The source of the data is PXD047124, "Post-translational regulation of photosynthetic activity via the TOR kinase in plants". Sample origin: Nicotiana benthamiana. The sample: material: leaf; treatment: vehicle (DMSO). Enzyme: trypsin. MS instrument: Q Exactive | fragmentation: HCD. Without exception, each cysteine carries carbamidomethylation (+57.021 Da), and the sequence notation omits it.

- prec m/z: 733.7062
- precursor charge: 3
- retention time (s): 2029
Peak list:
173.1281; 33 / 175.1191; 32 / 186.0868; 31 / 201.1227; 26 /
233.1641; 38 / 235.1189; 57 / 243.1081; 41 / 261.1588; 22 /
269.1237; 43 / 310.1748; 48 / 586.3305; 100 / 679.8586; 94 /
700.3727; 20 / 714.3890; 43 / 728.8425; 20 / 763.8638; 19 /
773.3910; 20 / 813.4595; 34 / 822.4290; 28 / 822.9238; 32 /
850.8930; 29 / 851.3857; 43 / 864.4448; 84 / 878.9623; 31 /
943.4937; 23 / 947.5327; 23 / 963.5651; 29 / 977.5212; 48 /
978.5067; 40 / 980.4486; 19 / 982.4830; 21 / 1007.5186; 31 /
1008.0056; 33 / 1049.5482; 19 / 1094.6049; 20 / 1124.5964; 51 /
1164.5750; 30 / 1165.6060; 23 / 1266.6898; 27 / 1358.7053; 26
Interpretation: ANGAELVADPHFLPATAVDYK
Probability correct: 99%
Monoisotopic mass: 2198.1008 Da
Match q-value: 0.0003
Observed mass: 2198.097 Da
Residues whose order the peaks leave open: A1-N2, V7-D9, P10-H11, P14-D19, Y20-K21
Annotation:
mz,ion
186.0868,b2
243.1081,b3
310.1748,y2
679.8586,y12++
822.4290,y15++
822.9238,y15++ M+1
864.4448,y8
878.9623,y16++
943.4937,y17++
977.5212,y9
1007.5186,y19++
1124.5964,y10
1358.7053,y12